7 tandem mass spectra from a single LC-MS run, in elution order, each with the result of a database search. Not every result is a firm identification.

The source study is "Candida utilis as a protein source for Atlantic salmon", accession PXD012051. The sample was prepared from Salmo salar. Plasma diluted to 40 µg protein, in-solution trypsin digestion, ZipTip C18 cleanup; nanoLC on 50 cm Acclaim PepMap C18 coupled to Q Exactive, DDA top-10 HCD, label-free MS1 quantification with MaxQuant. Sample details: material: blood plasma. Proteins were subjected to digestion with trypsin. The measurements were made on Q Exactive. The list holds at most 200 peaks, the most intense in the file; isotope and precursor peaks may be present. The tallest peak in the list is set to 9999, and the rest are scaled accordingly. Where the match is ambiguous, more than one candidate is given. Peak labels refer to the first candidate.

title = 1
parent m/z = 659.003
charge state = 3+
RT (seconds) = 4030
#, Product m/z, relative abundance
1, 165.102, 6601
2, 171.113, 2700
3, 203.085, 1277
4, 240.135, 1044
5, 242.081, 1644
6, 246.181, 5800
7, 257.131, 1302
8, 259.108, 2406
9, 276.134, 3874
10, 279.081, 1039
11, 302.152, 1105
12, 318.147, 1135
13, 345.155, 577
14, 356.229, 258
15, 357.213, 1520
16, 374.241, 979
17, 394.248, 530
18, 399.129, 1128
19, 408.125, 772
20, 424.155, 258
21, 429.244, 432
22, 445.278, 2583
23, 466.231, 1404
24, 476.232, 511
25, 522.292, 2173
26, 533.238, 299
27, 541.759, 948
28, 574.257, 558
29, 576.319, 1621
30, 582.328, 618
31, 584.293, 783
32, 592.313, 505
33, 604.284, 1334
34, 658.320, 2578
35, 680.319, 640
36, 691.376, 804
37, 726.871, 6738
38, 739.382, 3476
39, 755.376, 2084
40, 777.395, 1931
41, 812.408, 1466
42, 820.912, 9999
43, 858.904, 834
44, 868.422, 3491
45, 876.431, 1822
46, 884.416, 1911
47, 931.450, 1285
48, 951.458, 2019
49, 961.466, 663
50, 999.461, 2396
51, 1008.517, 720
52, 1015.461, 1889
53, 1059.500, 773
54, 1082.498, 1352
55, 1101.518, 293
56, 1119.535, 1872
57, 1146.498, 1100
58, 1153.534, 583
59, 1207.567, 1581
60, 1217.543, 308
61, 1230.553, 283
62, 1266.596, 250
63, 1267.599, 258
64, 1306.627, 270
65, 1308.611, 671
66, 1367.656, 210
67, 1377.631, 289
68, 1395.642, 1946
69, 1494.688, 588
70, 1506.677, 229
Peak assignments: none
Ranking: not identified
Neutral mass: 1973.987 Da

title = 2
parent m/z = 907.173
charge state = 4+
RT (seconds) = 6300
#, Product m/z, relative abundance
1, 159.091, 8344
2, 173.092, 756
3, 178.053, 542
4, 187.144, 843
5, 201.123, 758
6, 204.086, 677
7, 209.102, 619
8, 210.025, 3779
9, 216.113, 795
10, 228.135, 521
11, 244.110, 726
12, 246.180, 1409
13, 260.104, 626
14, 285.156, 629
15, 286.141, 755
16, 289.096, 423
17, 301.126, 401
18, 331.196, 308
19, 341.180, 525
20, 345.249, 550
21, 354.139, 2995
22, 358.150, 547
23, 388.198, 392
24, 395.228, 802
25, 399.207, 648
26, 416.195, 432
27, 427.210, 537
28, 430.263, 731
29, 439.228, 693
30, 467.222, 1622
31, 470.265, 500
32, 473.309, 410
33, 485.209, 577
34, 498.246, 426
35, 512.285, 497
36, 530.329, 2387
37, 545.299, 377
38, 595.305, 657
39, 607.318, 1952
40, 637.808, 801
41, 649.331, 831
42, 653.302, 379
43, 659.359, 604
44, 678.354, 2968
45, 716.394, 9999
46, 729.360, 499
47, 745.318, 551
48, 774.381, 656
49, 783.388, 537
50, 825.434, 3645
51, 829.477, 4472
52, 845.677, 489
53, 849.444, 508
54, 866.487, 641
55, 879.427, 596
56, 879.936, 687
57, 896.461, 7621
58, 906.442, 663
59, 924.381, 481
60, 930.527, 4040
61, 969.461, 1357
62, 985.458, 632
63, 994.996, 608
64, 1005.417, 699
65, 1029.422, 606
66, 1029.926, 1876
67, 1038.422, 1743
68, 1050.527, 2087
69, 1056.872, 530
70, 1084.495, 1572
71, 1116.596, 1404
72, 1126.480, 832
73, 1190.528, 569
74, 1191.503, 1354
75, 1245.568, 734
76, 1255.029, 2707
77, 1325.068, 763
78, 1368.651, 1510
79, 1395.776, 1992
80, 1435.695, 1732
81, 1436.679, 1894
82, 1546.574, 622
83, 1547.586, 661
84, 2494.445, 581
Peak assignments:
159.091 Imm-W
209.102 int(AH)
228.135 int(QV)
246.180 y2
285.156 int(GQV)
286.141 b3
345.249 y3
416.195 int(QWT)
427.210 int(AHAF)
467.222 int(PGPGTG)
470.265 b5
473.309 y4
530.329 y5
607.318 b6
659.359 y6
678.354 b7
716.394 y7
825.434 b8
829.477 y8
896.461 b9
930.527 y9
1050.527 b11
1116.596 y10
1190.528 b24++
Ranking:
- DGLLAHAFAPGPGTGGDSHFDDDEQWTLGEGQVVK isolated at M+2 (good)
- DGLLAHAFAPGPGTGGDSHFDDDEQ(+0.98)WTLGEGQVVK isolated at M+1 (speculative)
The 1 Da shift has two readings: isotope or deamidation.
Neutral mass: 3624.663 Da (M+2 peak)

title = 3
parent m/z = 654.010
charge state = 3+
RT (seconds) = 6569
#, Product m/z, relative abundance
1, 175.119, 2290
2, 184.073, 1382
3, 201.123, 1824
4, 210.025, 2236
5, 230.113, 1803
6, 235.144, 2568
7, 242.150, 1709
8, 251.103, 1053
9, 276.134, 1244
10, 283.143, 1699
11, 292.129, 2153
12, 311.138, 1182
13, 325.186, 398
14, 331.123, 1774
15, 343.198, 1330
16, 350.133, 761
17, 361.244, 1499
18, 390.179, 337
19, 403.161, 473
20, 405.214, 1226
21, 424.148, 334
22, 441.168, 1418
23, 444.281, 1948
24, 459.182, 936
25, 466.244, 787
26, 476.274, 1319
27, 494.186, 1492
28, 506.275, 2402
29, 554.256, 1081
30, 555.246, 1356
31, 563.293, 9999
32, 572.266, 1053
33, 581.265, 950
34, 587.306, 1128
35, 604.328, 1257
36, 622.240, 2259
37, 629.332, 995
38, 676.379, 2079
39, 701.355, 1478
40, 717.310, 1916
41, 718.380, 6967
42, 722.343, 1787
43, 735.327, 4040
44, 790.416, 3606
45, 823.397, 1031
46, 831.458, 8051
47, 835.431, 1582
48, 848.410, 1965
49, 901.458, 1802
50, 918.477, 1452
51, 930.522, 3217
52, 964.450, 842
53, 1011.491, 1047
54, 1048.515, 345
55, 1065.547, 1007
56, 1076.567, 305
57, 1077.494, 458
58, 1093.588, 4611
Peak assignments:
175.119 y1
242.150 b2
325.186 b3-H2O
343.198 b3
390.179 int(FQN)
506.275 y4
563.293 y5
676.379 y6
790.416 y7
901.458 y8-NH3
918.477 y8
1048.515 y9-NH3
1065.547 y9
Ranking:
- IQTQIFYFQNIGPYAR isolated at M+1 (firm)
Protein match: Uncharacterized protein (LOC106570873, A0ABM3CXL7); Neutral mass: 1959.008 Da (M+1 peak)

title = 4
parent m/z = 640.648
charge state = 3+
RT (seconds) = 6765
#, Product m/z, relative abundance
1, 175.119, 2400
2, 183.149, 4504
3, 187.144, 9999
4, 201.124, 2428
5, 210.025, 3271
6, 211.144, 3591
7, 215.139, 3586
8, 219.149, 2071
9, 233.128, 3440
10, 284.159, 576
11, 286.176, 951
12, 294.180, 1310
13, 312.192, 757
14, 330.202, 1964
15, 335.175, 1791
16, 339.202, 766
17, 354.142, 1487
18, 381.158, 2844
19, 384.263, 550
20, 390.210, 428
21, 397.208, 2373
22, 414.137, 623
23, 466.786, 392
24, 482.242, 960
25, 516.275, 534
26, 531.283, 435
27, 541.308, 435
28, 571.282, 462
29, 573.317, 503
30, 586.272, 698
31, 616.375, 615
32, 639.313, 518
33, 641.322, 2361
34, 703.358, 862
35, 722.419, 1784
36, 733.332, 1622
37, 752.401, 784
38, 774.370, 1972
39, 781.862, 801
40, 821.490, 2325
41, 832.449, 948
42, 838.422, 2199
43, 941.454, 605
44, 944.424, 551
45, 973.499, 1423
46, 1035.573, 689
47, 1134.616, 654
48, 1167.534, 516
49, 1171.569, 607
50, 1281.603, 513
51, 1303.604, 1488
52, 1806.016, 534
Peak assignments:
187.144 a2
215.139 b2
286.176 b3
294.180 y2
339.202 b4-H2O
733.332 y11++
781.862 y12++
Ranking:
- TLAAPYAEEYKEQMFK isolated at M+1 (good)
Neutral mass: 1918.922 Da (M+1 peak)

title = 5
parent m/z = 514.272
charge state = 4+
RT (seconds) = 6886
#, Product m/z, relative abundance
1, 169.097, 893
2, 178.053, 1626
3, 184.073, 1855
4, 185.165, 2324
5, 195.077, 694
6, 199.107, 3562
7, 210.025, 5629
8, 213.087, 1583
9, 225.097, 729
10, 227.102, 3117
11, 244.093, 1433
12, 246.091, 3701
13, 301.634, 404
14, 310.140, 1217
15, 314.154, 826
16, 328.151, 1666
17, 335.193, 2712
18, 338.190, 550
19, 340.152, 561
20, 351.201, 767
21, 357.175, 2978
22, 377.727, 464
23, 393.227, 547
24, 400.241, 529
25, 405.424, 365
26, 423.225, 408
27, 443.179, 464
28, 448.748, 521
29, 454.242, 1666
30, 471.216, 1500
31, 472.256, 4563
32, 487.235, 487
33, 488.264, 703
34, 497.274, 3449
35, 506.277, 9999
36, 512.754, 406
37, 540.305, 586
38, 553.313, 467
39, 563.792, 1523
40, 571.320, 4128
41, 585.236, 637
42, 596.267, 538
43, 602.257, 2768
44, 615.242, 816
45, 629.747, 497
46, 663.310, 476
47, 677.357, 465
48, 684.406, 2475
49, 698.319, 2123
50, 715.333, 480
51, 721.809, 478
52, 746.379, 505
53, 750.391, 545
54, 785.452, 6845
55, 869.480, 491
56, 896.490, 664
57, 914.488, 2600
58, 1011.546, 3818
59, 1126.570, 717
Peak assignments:
199.107 int(PE-CO)
213.087 int(DP)
225.097 int(HS)
227.102 int(PE)
244.093 int(QD)
246.091 b2
310.140 int(PET-H2O)
328.151 int(PET)
335.193 y3
357.175 int(LQD)
393.227 y7++
443.179 int(DPET)
448.748 y8-H2O++
454.242 y4-H2O
472.256 y4
487.235 b4
497.274 y9-H2O++
506.277 y9++
540.305 int(PETIV)
553.313 y5-H2O
563.792 y10++
571.320 y5
585.236 b5-NH3
602.257 b5
677.357 int(PETIVH)
684.406 y6
698.319 b6-NH3
715.333 b6
785.452 y7
896.490 y8-H2O
914.488 y8
1011.546 y9
1126.570 y10
Ranking:
- MNLQDLLVDPETIVHSTK isolated at M+1 (firm)
Protein match: Leucine-rich repeat-containing protein DDB_G0290503 isoform X1 (LOC106569441, A0ABM3CUI0); Neutral mass: 2053.059 Da (M+1 peak)

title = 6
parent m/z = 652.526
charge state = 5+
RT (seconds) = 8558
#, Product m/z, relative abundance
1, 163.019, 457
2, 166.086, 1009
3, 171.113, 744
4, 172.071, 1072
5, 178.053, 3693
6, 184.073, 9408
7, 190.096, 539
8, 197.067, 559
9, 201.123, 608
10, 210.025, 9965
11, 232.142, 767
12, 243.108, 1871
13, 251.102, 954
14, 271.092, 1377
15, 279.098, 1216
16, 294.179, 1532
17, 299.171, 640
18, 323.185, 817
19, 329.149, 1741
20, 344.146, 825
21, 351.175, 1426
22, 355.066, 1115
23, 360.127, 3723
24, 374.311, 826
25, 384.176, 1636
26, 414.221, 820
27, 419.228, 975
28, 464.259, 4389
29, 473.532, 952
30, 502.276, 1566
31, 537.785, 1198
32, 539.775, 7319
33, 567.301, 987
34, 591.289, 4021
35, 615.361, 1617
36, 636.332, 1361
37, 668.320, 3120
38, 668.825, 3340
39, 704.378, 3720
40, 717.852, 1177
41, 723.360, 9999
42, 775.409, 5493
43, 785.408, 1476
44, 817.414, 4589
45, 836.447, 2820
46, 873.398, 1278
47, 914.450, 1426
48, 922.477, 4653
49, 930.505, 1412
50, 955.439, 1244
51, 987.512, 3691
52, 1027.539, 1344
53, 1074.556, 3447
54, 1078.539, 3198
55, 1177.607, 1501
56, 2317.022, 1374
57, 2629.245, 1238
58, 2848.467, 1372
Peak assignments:
243.108 int(GNA)
294.179 y2
299.171 int(GAIG)
344.146 int(DDL)
351.175 b4
464.259 b5
502.276 y4
537.785 y10++
539.775 b12++
615.361 y5
668.320 y13++
668.825 y13++ M+1
717.852 y14++
723.360 b8
817.414 y7
836.447 b9
930.505 y8
987.512 y9
1074.556 y10
1078.539 b12
1177.607 b13
Ranking:
- HGGVIMGAIGNAVGLMDDLVGGM(+15.99)SGLSDLHAFK isolated at M+3 (good)
Protein match: Hemoglobin subunit alpha (hba, P11251); Neutral mass: 3257.594 Da (M+3 peak)

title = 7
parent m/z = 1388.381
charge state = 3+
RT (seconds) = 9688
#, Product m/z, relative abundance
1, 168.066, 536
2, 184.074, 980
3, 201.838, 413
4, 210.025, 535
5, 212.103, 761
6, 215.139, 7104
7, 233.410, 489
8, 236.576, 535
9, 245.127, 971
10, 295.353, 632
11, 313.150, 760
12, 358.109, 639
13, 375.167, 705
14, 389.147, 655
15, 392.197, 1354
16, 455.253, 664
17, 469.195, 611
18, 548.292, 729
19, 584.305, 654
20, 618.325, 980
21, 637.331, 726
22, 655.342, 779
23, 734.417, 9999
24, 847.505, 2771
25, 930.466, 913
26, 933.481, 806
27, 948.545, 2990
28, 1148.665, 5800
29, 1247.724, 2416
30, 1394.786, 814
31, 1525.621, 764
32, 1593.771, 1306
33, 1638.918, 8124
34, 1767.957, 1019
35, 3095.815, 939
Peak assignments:
212.103 int(PN)
215.139 int(LT)
245.127 int(PF)
313.150 int(PNT)
392.197 int(PFF)
584.305 int(PNTGLT)
734.417 y6
847.505 y7
948.545 y8
1148.665 y10
1247.724 y11
1394.786 y12
1593.771 b16
1638.918 y14
Ranking:
- WAAGAFC(+57.02)TSPVGFGLAPNTGLTAFQPFFVSLTLPYSVIR isolated at M+2 (speculative)
- WAAGAFC(+57.02)TSPVGFGLAPNTGLTAFQ(+0.98)PFFVSLTLPYSVIR isolated at M+1 (speculative)
- WAAGAFC(+57.02)TSPVGFGLAPN(+0.98)TGLTAFQPFFVSLTLPYSVIR isolated at M+1 (speculative)
The 1 Da shift has two readings: isotope or deamidation.
Neutral mass: 4162.121 Da (M+2 peak)